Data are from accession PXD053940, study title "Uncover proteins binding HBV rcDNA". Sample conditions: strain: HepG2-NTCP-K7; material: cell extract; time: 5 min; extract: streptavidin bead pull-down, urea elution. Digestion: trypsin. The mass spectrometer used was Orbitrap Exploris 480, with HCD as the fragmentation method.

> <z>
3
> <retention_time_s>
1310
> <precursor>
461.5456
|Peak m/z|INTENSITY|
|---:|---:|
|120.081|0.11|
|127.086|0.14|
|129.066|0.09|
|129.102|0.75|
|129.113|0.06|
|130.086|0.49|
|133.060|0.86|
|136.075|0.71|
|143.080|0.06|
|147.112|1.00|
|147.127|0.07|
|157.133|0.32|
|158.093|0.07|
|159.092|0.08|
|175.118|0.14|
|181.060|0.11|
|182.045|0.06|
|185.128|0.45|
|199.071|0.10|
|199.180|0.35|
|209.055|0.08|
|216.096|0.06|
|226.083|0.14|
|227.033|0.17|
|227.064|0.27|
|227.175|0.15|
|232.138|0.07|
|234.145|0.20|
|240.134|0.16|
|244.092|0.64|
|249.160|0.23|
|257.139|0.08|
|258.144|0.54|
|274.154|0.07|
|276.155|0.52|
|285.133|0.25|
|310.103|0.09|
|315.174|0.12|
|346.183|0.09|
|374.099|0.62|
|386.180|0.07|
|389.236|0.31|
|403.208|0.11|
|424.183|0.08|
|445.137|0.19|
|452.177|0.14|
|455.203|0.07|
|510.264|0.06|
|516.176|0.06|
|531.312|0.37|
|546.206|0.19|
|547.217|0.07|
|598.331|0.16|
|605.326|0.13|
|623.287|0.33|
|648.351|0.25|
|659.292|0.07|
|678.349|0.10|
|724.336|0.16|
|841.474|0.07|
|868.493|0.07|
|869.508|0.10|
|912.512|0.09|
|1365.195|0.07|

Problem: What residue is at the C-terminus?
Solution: Arginine (R)

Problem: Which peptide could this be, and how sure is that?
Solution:
1) HFTC(+57.02)LTYNNGR | very strong

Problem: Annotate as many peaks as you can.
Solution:
ion	m/z
imm F	120.08
imm R	129.11
imm Y	136.08
y1-NH3	158.09
y1	175.12
y2	232.14
a2	257.14
b2	285.13
y3	346.18
b3	386.18
b4	546.21
y5	623.29
b5	659.29
y6	724.34

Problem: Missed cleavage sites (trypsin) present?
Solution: No missed cleavages.